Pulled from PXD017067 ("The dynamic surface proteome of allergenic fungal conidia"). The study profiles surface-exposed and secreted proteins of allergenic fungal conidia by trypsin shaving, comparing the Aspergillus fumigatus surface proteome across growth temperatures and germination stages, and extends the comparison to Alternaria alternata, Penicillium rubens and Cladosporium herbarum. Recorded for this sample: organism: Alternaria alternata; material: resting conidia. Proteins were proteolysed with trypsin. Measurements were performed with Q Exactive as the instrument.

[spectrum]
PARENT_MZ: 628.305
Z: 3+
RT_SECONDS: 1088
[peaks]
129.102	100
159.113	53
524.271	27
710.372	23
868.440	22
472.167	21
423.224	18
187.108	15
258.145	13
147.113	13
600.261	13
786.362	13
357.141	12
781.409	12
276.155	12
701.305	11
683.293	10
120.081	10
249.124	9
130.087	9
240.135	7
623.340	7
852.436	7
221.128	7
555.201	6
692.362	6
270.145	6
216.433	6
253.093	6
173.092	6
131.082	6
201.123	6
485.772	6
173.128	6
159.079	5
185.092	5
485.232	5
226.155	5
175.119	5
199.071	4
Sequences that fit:
- SVKPSGDDTQSASVTFEK | 99%
Mods: none; Formula: C79H127N21O32; Intensity explained: 81%; Bond coverage: 10 of 17; Specificity: one end was not made by the enzyme; Order not fixed by the main ion series: S1-V2, K3-D8, T9-Q10
Peaks accounted for: 120.081 = imm(F), 129.102 = y1-H2O, 130.087 = y1-NH3, 147.113 = y1, 159.113 = a2, 173.128 = internal-VT-CO, 185.092 = internal-PS, 187.108 = b2, 201.123 = internal-VT, 221.128 = internal-TF-CO, 226.155 = internal-KP, 249.124 = internal-TF, 258.145 = y2-H2O, 270.145 = b6-NH3(2+), 276.155 = y2, 357.141 = internal-PSGD, 423.224 = y3, 472.167 = internal-PSGDD, 524.271 = y4, 623.340 = y5, 692.362 = y6-H2O, 710.372 = y6, 781.409 = y7, 786.362 = b8, 868.440 = y8